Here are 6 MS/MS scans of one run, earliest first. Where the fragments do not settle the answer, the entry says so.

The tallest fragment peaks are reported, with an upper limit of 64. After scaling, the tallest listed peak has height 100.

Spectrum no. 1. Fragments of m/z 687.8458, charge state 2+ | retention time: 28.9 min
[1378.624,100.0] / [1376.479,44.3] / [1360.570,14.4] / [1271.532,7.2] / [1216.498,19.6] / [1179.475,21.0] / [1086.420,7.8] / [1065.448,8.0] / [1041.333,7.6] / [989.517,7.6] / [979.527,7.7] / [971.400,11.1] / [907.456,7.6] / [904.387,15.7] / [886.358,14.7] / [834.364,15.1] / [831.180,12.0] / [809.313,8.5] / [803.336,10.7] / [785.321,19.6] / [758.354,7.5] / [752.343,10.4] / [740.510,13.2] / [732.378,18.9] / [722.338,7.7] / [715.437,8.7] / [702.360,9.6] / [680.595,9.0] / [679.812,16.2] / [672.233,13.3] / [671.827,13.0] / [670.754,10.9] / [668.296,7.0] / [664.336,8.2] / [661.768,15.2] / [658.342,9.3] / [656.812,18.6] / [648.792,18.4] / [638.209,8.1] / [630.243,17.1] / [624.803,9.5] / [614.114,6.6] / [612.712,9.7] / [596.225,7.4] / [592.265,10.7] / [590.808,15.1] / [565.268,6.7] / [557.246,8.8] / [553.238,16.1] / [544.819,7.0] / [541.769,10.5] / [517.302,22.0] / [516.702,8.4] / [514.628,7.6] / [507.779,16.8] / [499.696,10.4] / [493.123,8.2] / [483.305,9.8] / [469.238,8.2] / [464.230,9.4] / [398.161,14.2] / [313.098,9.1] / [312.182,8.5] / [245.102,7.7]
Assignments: 312.182 = y(2) +HR, 398.161 = b(4), 722.338 = b(7) +PQV
Peptide matches:
* (pyro)-QQSAPQVAVNGHR	strong
Explained intensity: 4%; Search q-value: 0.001; Protein match: Epidermal growth factor receptor kinase substrate 8-like protein 1 (EPS8L1, Q8TE68); Location: 452-464

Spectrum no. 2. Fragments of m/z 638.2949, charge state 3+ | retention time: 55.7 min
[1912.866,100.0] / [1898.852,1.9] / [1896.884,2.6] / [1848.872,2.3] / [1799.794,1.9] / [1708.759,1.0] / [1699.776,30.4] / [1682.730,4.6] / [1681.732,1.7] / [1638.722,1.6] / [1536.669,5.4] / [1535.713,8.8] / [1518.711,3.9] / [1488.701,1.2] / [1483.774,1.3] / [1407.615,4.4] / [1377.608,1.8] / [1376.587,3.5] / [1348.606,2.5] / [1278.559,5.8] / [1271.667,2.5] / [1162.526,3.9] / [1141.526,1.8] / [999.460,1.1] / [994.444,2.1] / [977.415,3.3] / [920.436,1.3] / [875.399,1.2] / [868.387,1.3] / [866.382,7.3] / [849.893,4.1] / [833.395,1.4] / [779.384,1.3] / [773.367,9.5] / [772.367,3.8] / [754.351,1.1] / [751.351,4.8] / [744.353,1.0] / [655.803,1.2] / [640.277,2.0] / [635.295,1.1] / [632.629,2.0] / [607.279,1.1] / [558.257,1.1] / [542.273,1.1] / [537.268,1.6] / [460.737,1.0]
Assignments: 537.268 = y(4), 751.351 = y(6) +DV, 866.382 = y(7) +D, 994.444 = y(8) +Q, 1141.526 = y(9) +F, 1278.559 = y(10) +H, 1407.615 = y(11) +E, 1535.713 = y(12) +K, 849.893 = y(13)^2 +Y, 635.295 = b(5), 772.367 = b(6) +H, 1162.526 = b(9) +FQD, 1376.587 = b(11) +DV, 977.415 = y(8)-17, 1518.711 = y(12)-17, 1681.732 = y(13)-17, 754.351 = b(6)-18, 1348.606 = a(11), 632.629 = precursor-17^3, 1912.866 = precursor, 542.273 = internal-KEHF
Peptide matches:
* DVYKEHFQDDVFNEK	very strong
Explained intensity: 67%; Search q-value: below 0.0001; Protein match: Nicotinamide phosphoribosyltransferase (NAMPT, P43490); Location: 85-99

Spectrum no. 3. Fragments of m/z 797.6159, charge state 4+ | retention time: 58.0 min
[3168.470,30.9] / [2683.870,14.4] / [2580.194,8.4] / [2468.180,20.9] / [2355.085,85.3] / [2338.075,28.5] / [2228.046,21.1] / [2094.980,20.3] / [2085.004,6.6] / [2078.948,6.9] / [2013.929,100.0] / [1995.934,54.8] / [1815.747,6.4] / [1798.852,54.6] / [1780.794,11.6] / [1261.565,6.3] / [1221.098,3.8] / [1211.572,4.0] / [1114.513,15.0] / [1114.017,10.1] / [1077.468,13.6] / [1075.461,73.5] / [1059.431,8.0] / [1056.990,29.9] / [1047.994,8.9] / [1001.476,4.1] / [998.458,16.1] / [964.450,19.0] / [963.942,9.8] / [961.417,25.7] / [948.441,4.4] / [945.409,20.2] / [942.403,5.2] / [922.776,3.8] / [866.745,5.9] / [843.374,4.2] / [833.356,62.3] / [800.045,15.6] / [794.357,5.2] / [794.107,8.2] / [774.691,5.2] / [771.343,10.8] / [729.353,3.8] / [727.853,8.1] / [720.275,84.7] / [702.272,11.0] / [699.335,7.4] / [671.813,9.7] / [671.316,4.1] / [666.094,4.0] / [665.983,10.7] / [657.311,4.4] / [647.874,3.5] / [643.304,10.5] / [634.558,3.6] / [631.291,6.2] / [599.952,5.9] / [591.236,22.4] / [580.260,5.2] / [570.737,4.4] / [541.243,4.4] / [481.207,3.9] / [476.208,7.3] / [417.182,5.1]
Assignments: 476.208 = y(4), 591.236 = y(5) +D, 720.275 = y(6) +E, 833.356 = y(7) +L, 417.182 = y(7)^2, 961.417 = y(8) +Q, 481.207 = y(8)^2, 1075.461 = y(9) +N, 1261.565 = y(11) +SV, 631.291 = y(11)^2, 922.776 = y(23)^3, 671.316 = b(10)^2, 727.853 = b(11)^2 +L, 1798.852 = b(14) +SQE, 963.942 = b(15)^2 +Q, 2013.929 = b(16) +S, 1056.990 = b(17)^2 +V, 1114.017 = b(18)^2 +N, 2355.085 = b(19) +Q, 2468.180 = b(20) +L, 702.272 = y(6)-18, 945.409 = b(7)-17, 541.243 = b(8)-18^2, 1780.794 = b(14)-18, 1995.934 = b(16)-18, 998.458 = b(16)-18^2, 2094.980 = b(17)-18, 1047.994 = b(17)-18^2, 2338.075 = b(19)-17, 2580.194 = b(21)-17, 964.450 = b(15)^2 13C, 1114.513 = b(18)^2 13C
Peptide matches:
* EYEHFKQHELLSQEQSVNQLEDDGER	strong
Explained intensity: 77%; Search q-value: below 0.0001; Protein match: Envoplakin (EVPL, Q92817); Location: 267-292

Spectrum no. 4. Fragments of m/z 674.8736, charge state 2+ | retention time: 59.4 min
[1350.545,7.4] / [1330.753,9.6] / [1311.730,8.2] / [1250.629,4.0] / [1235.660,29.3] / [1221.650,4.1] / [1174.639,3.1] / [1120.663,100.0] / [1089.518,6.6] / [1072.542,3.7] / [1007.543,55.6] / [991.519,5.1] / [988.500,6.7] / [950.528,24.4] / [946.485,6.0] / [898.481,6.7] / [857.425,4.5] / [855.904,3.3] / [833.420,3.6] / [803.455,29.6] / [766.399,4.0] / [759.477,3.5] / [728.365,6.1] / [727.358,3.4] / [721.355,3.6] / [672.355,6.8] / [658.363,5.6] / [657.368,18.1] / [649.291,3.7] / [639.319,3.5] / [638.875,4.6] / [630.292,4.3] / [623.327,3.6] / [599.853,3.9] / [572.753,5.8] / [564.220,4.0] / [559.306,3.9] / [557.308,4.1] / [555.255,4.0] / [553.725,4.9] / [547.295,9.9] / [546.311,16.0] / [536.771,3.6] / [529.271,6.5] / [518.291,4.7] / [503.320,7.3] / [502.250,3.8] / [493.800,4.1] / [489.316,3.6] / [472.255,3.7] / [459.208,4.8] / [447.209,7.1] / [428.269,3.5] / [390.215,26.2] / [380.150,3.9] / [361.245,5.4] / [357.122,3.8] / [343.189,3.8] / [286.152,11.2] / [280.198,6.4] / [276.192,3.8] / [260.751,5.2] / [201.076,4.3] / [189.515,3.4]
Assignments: 361.245 = y(3) +TIK, 546.311 = y(5) +GQ, 803.455 = y(7) +KE, 950.528 = y(8) +F, 1007.543 = y(9) +G, 1235.660 = y(11) +DL, 988.500 = b(9), 657.368 = b(6)-17, 1072.542 = b(10)-17, 536.771 = b(10)-17^2
Peptide matches:
* LDLGFKEGQTIK	strong
Explained intensity: 33%; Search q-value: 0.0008

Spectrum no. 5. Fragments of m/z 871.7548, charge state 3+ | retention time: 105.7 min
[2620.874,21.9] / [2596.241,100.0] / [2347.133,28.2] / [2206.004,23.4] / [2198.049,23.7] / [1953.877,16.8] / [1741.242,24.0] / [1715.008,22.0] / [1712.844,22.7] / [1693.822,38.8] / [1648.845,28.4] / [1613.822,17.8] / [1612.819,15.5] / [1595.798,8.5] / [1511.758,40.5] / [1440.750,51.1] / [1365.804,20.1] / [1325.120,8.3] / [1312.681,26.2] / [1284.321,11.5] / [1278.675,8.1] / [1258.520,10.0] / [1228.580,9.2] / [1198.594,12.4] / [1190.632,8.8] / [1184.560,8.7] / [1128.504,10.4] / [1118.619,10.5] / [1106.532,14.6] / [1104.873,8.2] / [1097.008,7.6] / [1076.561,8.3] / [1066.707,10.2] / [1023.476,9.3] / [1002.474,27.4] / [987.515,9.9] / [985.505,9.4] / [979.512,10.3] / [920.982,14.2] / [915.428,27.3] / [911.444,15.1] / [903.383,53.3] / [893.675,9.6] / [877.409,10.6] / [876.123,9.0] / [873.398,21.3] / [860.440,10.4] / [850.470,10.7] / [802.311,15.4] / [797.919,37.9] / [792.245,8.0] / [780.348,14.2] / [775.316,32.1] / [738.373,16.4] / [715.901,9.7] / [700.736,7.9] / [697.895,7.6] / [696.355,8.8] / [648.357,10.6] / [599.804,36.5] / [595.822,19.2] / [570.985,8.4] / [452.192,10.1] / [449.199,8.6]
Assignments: 780.348 = y(6), 1190.632 = b(10), 595.822 = b(10)^2, 1097.008 = b(19)-18^2
Peptide matches:
* LHEDELLQLVTQADVETEM(ox)QQK	weak

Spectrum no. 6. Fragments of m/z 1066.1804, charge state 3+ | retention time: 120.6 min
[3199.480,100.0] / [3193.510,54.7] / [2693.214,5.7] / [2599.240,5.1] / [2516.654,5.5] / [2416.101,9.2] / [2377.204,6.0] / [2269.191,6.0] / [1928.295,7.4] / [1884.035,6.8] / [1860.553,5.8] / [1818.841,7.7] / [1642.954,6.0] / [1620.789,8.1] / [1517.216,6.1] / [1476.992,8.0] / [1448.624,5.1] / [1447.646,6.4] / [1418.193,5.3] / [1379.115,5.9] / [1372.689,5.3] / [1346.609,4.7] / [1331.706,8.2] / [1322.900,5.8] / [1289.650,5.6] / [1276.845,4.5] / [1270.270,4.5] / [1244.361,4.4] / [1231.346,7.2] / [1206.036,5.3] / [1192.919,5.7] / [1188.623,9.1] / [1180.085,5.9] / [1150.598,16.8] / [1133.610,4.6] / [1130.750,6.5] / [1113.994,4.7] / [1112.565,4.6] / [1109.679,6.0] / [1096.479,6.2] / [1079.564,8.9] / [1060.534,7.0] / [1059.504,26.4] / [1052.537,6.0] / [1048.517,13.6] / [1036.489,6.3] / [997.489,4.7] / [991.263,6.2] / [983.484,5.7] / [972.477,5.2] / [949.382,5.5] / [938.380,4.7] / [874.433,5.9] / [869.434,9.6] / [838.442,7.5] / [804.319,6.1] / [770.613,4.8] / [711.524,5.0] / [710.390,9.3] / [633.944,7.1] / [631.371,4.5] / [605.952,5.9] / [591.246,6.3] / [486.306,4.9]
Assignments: 838.442 = y(7), 1079.564 = y(9) +LQ, 1150.598 = y(10) +A, 1060.534 = y(18)^2, 1188.623 = y(20)^2 +QQ, 949.382 = b(8), 1447.646 = b(12), 1180.085 = y(20)-17^2, 804.319 = b(7)-17
Peptide matches:
* SEEM(ox)QTVQQEQLLQETQALQQSFLSEK	strong
Explained intensity: 13%; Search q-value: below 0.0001; Protein match: Plectin (PLEC, Q15149); Location: 2610-2636

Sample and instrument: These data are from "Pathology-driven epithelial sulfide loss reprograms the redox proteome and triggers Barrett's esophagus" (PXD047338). Species: Homo sapiens. Biopsies lysed in HEN buffer with NBF-Cl; persulfidated proteins enriched (dimedone-based switch) or total proteome after methanol/chloroform precipitation; trypsin digestion, HLB desalting; nanoLC C18 gradient, timsTOF Pro 2 PASEF DDA; PEAKS Online. Digestion enzyme: trypsin. MS used: timsTOF Pro 2.